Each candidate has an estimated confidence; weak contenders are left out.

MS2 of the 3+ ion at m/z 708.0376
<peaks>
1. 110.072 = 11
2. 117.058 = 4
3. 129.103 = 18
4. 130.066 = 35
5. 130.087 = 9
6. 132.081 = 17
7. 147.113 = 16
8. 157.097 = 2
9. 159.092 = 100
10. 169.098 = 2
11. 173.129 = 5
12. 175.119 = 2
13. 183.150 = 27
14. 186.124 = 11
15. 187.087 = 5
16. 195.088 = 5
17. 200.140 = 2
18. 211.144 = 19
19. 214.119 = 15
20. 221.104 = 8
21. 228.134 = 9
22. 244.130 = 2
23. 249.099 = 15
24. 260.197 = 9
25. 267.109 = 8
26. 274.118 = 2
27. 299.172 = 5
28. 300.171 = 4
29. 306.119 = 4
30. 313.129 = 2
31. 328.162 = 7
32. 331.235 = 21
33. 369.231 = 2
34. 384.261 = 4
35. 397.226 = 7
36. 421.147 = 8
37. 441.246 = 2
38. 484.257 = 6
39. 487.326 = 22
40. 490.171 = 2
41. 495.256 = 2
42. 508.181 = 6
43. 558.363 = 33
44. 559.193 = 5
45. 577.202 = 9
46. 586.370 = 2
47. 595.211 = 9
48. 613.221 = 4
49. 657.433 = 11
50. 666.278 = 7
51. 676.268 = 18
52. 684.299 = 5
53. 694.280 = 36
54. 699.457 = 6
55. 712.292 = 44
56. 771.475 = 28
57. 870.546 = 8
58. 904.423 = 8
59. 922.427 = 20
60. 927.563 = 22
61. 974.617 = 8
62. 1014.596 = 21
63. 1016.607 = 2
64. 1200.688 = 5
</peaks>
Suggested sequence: EHGDSSVPLWSGVNVAGVALK, almost certain
Modifications: none | Elemental formula: C94H148N26O30 | Monoisotopic mass: 2121.0855 Da | Precursor error: +2.6 ppm | Cleavages seen: 14 of 20 | Stretches of unproven order: E1-H2, G3-S6, P8-L9, G17-V18
Peak annotations: 110.072 = imm(H), 129.103 = y1-H2O, 130.087 = y1-NH3, 147.113 = y1, 157.097 = int(GV), 159.092 = imm(W), 183.150 = int(PL-CO), 186.124 = int(VN-CO), 195.088 = int(HG), 211.144 = int(PL), 214.119 = int(VN), 228.134 = int(VAG), 244.130 = int(SGV), 249.099 = b2-H2O, 260.197 = y2, 267.109 = b2, 274.118 = int(WS), 299.172 = int(AGVA), 300.171 = int(LW), 306.119 = b3-H2O, 331.235 = y3, 397.226 = int(PLW), 421.147 = b4-H2O, 484.257 = int(PLWS), 487.326 = y5, 508.181 = b5-H2O, 558.363 = y6, 595.211 = b6-H2O, 613.221 = b6, 657.433 = y7, 684.299 = a7, 694.280 = b7-H2O, 712.292 = b7, 771.475 = y8, 870.546 = y9, 904.423 = b9-H2O, 922.427 = b9, 927.563 = y10, 1014.596 = y11

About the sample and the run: Taxon: Homo sapiens. Fragmentation type: HCD.